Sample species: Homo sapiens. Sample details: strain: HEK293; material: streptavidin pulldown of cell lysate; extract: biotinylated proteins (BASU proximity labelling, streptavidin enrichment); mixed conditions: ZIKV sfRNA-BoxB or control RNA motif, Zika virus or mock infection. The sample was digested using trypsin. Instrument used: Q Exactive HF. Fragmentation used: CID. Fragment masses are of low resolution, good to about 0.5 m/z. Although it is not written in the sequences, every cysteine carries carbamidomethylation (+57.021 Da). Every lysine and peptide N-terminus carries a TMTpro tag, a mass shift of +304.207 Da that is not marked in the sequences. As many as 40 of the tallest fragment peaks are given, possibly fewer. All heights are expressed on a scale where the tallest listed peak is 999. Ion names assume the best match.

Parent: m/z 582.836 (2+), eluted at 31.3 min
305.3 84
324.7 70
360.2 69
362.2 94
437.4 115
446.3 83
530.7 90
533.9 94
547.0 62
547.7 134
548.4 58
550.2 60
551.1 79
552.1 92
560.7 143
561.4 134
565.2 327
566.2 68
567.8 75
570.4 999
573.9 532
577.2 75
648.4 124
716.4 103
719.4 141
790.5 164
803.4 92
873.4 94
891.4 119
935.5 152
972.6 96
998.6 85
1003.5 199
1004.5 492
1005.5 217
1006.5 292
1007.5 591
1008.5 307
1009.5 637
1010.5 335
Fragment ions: [(362.2, "b1"), (446.3, "y4"), (573.9, "p-H2O(2+)"), (577.2, "b4"), (648.4, "b5"), (716.4, "y8"), (719.4, "b6"), (790.5, "b7"), (803.4, "y9"), (873.4, "b8-H2O"), (891.4, "b8"), (972.6, "b9-H2O")]
Likeliest peptide: GSGAAAATVR
Certainty: 0.99
Modifications: only the fixed ones
Explained intensity: 22%
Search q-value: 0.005
Taxon: Homo sapiens
Stretches of unproven order: G3-A4, V9-R10